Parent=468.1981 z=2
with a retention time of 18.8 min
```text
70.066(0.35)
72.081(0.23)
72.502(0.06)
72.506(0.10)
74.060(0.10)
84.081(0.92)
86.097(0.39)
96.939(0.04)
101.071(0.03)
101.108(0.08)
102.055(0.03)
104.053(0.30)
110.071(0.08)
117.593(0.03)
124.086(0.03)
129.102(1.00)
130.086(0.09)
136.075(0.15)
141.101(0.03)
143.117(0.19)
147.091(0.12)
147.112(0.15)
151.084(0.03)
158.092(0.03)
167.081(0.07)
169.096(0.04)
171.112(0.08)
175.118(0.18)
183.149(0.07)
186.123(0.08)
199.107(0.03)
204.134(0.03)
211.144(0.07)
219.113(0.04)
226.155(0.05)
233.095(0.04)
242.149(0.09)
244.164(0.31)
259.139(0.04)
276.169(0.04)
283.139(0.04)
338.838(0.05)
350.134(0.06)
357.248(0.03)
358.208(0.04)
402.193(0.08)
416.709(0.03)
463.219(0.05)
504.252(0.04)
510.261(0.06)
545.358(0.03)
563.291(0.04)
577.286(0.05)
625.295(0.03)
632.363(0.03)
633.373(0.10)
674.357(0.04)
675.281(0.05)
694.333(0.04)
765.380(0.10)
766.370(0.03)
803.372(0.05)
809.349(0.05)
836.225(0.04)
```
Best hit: M[Oxidation]YDAYTR, probability 90%
Error: -4.1 ppm
Share of listed intensity explained: 13%
Bond coverage: 4 of 6
Protein match: Proline--tRNA ligase (proS, A0A0K2GAC6)
Position in protein: 177-183
Species: Nitrospira moscoviensis
Observed mass: 934.382 Da
Fragment matches:
```text
70.066(0.35) ?
72.081(0.23) ?
72.502(0.06) ?
72.506(0.10) ?
74.060(0.10) T immonium
84.081(0.92) ?
86.097(0.39) ?
96.939(0.04) ?
101.071(0.03) ?
101.108(0.08) ?
102.055(0.03) ?
104.053(0.30) M immonium
110.071(0.08) ?
117.593(0.03) ?
124.086(0.03) ?
129.102(1.00) ?
130.086(0.09) ?
136.075(0.15) Y immonium
141.101(0.03) ?
143.117(0.19) ?
147.091(0.12) ?
147.112(0.15) ?
151.084(0.03) ?
158.092(0.03) y1-NH3
167.081(0.07) ?
169.096(0.04) ?
171.112(0.08) ?
175.118(0.18) y1
183.149(0.07) ?
186.123(0.08) ?
199.107(0.03) ?
204.134(0.03) ?
211.144(0.07) ?
219.113(0.04) ?
226.155(0.05) ?
233.095(0.04) ?
242.149(0.09) ?
244.164(0.31) ?
259.139(0.04) y2-NH3
276.169(0.04) y2
283.139(0.04) ?
338.838(0.05) ?
350.134(0.06) ?
357.248(0.03) ?
358.208(0.04) ?
402.193(0.08) ?
416.709(0.03) ?
463.219(0.05) ?
504.252(0.04) ?
510.261(0.06) y4
545.358(0.03) ?
563.291(0.04) ?
577.286(0.05) ?
625.295(0.03) y5
632.363(0.03) ?
633.373(0.10) ?
674.357(0.04) ?
675.281(0.05) ?
694.333(0.04) ?
765.380(0.10) ?
766.370(0.03) ?
803.372(0.05) ?
809.349(0.05) ?
836.225(0.04) ?
```

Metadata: Species sampled: Nitrospira moscoviensis. Conditions of this sample: run type: fraction series; strain: M-1; genome: NZ_CP011801.1; material: cells; medium: NOB mineral salts medium with nitrite; setting: membrane bioreactor, steady state; extract: soluble protein fraction, high pH reversed-phase fractionated; fraction: high pH fraction 3. Proteins were cut into peptides with trypsin. Spectrometer: Q Exactive.